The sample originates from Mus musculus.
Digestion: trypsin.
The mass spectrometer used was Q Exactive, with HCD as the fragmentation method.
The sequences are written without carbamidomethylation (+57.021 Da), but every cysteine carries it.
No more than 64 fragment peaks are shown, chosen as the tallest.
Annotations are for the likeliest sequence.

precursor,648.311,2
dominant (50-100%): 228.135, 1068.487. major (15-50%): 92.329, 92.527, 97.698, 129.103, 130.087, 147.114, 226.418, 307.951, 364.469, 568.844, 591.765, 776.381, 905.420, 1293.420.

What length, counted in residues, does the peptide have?
10 residues in total.

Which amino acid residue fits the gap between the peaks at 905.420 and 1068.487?
They sit 163.067 apart, and that matches tyrosine (Y) (residue mass 163.063).

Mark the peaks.
| m/z | ion |
|---|---|
| 147.114 | y1 |
| 776.381 | y6 |
| 905.420 | y7 |
| 1068.487 | y8 |
| 591.765 | y9²⁺ |
| 228.135 | b2 |
| 129.103 | y1-H2O |
| 130.087 | y1-NH3 |

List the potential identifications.
1. LNYEENKEEK (99%)

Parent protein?
Structural maintenance of chromosomes protein 2 (Smc2, Q8CG48), residues 468 to 477.

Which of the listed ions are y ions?
y1, y6, y7, y8 and y9.

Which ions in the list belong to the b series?
b2.

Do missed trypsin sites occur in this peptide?
Yes, 1; the enzyme did not cut after K7.